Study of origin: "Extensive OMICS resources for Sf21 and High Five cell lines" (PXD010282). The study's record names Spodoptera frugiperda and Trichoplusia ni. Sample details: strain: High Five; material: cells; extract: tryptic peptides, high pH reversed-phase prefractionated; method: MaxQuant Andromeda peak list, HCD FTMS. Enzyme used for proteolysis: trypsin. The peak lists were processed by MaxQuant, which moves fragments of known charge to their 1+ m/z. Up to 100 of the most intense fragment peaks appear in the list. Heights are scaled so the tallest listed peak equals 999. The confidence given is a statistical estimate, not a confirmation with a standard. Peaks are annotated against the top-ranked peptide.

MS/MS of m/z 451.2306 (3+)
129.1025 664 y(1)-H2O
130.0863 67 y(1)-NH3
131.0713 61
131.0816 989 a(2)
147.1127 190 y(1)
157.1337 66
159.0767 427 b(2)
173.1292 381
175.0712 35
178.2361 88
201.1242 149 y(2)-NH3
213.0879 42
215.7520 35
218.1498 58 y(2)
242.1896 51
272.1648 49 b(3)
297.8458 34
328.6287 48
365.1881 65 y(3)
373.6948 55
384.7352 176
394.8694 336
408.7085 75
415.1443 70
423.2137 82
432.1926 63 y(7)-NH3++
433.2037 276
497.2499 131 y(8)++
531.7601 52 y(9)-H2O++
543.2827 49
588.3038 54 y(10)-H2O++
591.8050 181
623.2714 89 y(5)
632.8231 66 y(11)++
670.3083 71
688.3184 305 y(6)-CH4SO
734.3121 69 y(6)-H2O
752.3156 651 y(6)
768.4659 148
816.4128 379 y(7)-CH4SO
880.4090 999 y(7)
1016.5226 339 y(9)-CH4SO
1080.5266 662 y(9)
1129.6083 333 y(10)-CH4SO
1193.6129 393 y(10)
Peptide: SALSLKEEEM[Oxidation]AK (prob. 0.99)
Mods: oxidation on M10
Theoretical neutral mass: 1350.6701 Da
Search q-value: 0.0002
Source protein: FAST kinase domain-containing protein 4 (LOC113493386, A0A7E5VFX6)
Order taken from the database: none